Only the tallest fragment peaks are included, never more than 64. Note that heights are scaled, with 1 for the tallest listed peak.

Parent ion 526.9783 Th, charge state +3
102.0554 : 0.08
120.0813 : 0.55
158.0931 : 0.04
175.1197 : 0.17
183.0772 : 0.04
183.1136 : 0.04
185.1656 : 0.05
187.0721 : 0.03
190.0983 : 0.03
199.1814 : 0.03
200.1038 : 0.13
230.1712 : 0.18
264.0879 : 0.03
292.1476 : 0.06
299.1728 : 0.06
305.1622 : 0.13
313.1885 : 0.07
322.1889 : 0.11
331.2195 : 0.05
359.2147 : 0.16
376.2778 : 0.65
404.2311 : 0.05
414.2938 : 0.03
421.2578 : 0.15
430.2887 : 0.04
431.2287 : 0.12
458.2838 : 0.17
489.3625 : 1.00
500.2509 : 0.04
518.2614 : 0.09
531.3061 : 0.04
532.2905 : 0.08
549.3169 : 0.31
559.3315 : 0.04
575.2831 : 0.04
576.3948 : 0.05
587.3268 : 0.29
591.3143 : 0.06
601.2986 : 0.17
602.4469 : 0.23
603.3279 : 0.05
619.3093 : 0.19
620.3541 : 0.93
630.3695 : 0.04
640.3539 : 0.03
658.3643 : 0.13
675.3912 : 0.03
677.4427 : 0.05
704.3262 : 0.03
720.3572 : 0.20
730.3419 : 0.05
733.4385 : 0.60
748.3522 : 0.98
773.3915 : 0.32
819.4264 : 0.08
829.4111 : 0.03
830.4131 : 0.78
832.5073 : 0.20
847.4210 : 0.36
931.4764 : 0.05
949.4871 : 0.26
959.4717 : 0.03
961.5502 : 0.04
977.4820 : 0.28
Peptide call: [+229.1629]-EVEADGFILK[+229.1629]
Posterior probability: 99%
Mods: a TMT 6/10/11-plex tag on the N-terminus and a TMT 6/10/11-plex tag on K10; Precursor mass error: +3.8 ppm; Cleavages seen: 9 of 9; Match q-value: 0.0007; Protein: UspA domain protein (Dhaf_1164, B8G108); Precursor neutral mass: 1577.913 Da; Order taken from the database: none
Marked peaks:
ion	m/z
Imm-E	102.0554
Imm-F	120.0813
int. AD	187.0721
intact tag	230.1712
a(1)	331.2195
b(1)	359.2147
y(1)	376.2778
a(2)	430.2887
b(2)	458.2838
y(2)	489.3625
a(3)	559.3315
b(3)	587.3268
y(3)	602.4469
a(4)	630.3695
b(4)-H2O	640.3539
b(4)	658.3643
b(5)	773.3915
b(6)	830.4131
a(7)	949.4871
b(7)-H2O	959.4717
b(7)	977.4820
Further peaks fit a co-eluting peptide: [+229.1629]-SDSTEVIAQVFR [z=3] - y(1) 175.1197, y(2) 322.1889, y(3) 421.2578, y(4) 549.3169, y(5) 620.3541, y(6) 733.4385, y(7) 832.5073, y(8) 961.5502

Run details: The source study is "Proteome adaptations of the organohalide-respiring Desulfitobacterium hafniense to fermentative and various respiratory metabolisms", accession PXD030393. In terms of species, the sample is from Desulfitobacterium hafniense DCB-2. Sample details: strain: DCB-2; material: cells; extract: OFF-Gel peptide fraction; fraction: 01. Digestion was done with trypsin. Fragmentation by HCD; spectra measured on Orbitrap Fusion Lumos.